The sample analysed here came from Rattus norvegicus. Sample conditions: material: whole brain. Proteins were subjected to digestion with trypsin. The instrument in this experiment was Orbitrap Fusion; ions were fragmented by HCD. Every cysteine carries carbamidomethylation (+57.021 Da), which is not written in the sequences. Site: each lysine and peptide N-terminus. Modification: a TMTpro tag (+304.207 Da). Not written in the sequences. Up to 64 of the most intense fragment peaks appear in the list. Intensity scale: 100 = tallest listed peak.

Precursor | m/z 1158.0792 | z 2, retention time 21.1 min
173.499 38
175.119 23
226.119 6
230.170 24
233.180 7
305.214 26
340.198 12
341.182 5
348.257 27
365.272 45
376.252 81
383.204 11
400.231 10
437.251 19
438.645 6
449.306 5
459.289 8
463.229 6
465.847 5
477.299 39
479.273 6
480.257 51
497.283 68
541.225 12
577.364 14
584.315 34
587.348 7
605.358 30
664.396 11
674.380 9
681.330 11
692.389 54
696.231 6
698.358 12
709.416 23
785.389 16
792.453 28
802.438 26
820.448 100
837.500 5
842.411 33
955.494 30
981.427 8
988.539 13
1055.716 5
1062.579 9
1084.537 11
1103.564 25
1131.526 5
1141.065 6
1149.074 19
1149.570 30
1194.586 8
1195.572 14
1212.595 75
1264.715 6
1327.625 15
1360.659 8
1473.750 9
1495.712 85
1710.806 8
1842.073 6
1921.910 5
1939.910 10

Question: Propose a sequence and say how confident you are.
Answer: {"ATQSQPADQELGSNSPPQR": "near certain"}

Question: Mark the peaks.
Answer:
175.119 y(1)
400.231 y(3)
497.283 y(4)
584.315 y(5)
698.358 y(6)
785.389 y(7)
842.411 y(8)
955.494 y(9)
1084.537 y(10)
1212.595 y(11)
1327.625 y(12)
1495.712 y(14)
1710.806 y(16)
1939.910 y(18)
376.252 b(1)
477.299 b(2)
605.358 b(3)
692.389 b(4)
820.448 b(5)
988.539 b(7)
1103.564 b(8)
1360.659 b(10)
1473.750 b(11)
383.204 y(3)-NH3
479.273 y(4)-H2O
480.257 y(4)-NH3
681.330 y(6)-NH3
1194.586 y(11)-H2O
1195.572 y(11)-NH3
1921.910 y(18)-H2O
459.289 b(2)-H2O
587.348 b(3)-H2O
674.380 b(4)-H2O
802.438 b(5)-H2O
348.257 a(1)
449.306 a(2)
577.364 a(3)
664.396 a(4)
792.453 a(5)
1149.074 p-H2O(2+)
1149.570 p-NH3(2+)
226.119 int(QP)
541.225 int(PADQE)
305.214 intact tag

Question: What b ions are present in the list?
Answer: b1, b2, b3, b4, b5, b7, b8, b10 and b11.

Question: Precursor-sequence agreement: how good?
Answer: Error in ppm: -1.5 (calculated m/z 1158.0810).